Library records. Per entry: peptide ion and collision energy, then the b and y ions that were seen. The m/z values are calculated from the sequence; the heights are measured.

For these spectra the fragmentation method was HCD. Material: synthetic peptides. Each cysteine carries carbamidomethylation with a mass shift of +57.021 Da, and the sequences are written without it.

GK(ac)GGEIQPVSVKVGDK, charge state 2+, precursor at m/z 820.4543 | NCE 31
147.1128	12	y1
228.1343	30	b2
285.1557	13	b3
319.1612	18	y3
418.2296	17	y4
471.2198	16	b5
546.3246	22	y5
584.3038	18	b6
645.3930	4	y6
706.8908	5	y14²⁺
712.3624	10	b7
732.4250	30	y7
928.5462	100	y9
1056.6047	13	y10
1169.6888	16	y11
1412.7744	23	y14

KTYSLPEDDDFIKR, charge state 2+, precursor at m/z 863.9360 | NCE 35
175.1190	26	y1
230.1499	7	b2
303.2139	3	y2
393.2133	3	b3
416.2980	3	y3
480.2453	3	b4
563.3664	27	y4
567.7749	11	y9²⁺
593.3293	12	b5
624.3170	1	y10²⁺
678.3933	21	y5
749.3646	1	y12²⁺
793.4203	15	y6
908.4472	9	y7
1037.4899	6	y8
1134.5426	100	y9
1164.5055	1	b10
1247.6266	9	y10
1334.6587	11	y11
1497.7220	5	y12

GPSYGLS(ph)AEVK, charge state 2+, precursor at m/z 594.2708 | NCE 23
147.1128	22	y1
155.0815	27	b2
242.1135	51	b3
246.1812	27	y2
405.1768	32	b4
446.2609	13	y4
473.7177	5	y8²⁺
517.2337	18	y9²⁺
565.7601	33	y10²⁺
575.2824	14	b6
613.2593	30	y5
726.3433	11	y6
783.3648	100	y7
942.3605	7	b9
946.4282	55	y8
1033.4602	56	y9
1041.4288	13	b10

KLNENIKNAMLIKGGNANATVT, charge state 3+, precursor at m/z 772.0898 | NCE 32
120.0655	39	y1
219.1339	100	y2
242.1863	26	b2
320.1816	6	y3
356.2292	11	b3
391.2187	2	y4
420.7505	3	b7²⁺
477.7720	18	b8²⁺
485.2718	16	b4
513.2905	37	b9²⁺
578.8108	42	b10²⁺
579.8275	6	y12²⁺
599.3148	16	b5
635.3528	66	b11²⁺
645.3477	10	y13²⁺
691.8948	64	b12²⁺
712.3988	81	b6
755.9423	16	b13²⁺
784.4531	10	b14²⁺
812.9638	10	b15²⁺
840.4938	37	b7
869.9853	15	b16²⁺
905.5038	39	b17²⁺
932.4796	6	y10
954.5367	18	b8
962.5253	42	b18²⁺
998.0438	32	b19²⁺
1025.5739	13	b9
1048.5676	32	b20²⁺
1156.6143	13	b10
1158.6477	5	y12
1269.6984	11	b11
1382.7825	5	b12

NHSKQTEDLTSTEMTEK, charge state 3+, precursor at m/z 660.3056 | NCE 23
470.7096	33	b8²⁺
527.2516	67	b9²⁺
577.7755	67	b10²⁺
825.3658	100	y7
864.4038	33	y15²⁺
926.4135	100	y8

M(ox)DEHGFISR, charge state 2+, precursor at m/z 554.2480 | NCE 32
175.1190	13	y1
262.1510	15	y2
263.0696	20	b2
358.6956	49	y6²⁺
375.2350	15	y3
392.1122	16	b3
423.2169	29	y7²⁺
480.7303	17	y8²⁺
529.1711	10	b4
579.3250	100	y5
586.1926	4	b5
716.3839	49	y6
733.2610	5	b6
845.4265	16	y7
960.4534	10	y8

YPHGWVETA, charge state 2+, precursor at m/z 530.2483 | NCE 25
191.1026	86	y2
261.1234	3	b2
320.1452	6	y3
321.1452	1	b5²⁺
370.6794	2	b6²⁺
398.1823	5	b3
419.2137	2	y4
435.2007	13	b7²⁺
455.2037	2	b4
485.7245	31	b8²⁺
641.2831	11	b5
740.3515	37	b6
799.3734	1	y7
869.3940	100	b7
970.4418	14	b8

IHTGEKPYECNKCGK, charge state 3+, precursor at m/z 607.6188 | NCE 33
204.1343	8	y2
251.1503	93	b2
352.1979	8	b3
364.1649	11	y3
383.6704	4	y6²⁺
492.2599	4	y4
578.2497	13	y9²⁺
606.3028	6	y5
608.2768	14	b10²⁺
642.2972	13	y10²⁺
735.3292	26	y12²⁺
766.3334	9	y6
785.8531	100	y13²⁺
837.8718	5	b14²⁺
854.3825	11	y14²⁺
895.3760	13	y7
1058.4393	6	y8
1155.4922	46	y9

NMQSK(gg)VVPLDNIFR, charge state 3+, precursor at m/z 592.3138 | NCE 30
175.1190	3	y1
246.0907	7	b2
322.1874	3	y2
374.1493	7	b3
401.6974	3	b6²⁺
435.2714	2	y3
437.7427	45	y7²⁺
461.1813	3	b4
487.2769	3	y8²⁺
549.3143	11	y4
664.3413	22	y5
701.3961	1	y11²⁺
703.3192	4	b5
777.4254	12	y6
802.3876	15	b6
874.4781	100	y7
901.4560	6	b7
1072.6150	3	y9